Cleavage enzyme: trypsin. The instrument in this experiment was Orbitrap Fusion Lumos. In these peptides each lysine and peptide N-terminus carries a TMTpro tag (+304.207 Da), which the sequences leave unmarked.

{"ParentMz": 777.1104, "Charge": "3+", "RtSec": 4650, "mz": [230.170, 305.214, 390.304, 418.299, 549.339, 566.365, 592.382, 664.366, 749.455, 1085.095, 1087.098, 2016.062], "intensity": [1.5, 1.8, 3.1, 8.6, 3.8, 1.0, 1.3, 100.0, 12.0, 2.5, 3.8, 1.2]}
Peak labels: 305.214 -> intact tag
Peptide matches:
* KVGVGLGTNYEEWLR - tentative, 60%
* anything else - tentative, 40%
Precursor neutral mass: 2328.309 Da